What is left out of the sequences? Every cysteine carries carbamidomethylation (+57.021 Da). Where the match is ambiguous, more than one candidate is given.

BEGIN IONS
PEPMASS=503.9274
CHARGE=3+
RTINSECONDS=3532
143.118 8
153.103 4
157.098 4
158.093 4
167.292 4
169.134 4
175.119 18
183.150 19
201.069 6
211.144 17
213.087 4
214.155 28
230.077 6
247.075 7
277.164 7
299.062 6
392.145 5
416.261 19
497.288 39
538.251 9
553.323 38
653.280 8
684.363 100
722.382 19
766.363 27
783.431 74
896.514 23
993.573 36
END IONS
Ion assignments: 157.098: b2, 158.093: y1-NH3, 175.119: y1, 183.150: int(PL-CO), 211.144: int(PL), 230.077: int(DN), 247.075: int(MD), 277.164: y4^2, 416.261: y3, 497.288: y8^2, 553.323: y4, 684.363: y5, 783.431: y6, 896.514: y7, 993.573: y8
Likeliest peptide: GVMDNPLVMHQLR
Posterior probability: 0.99
PTMs: none; Formula: C64H108N20O18S2; Monoisotopic mass: 1508.7592 Da; Share of listed intensity explained: 76%; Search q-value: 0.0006; Precursor neutral mass: 1508.760 Da; Termini: one end was not made by the enzyme

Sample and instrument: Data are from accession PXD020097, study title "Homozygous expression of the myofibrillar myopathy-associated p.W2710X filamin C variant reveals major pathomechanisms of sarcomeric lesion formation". The sample under study is from Mus musculus. Sample conditions: material: soleus muscle fiber sarcoplasm, laser-microdissected; extract: tryptic digest. enzyme=trypsin. MS instrument: Q Exactive.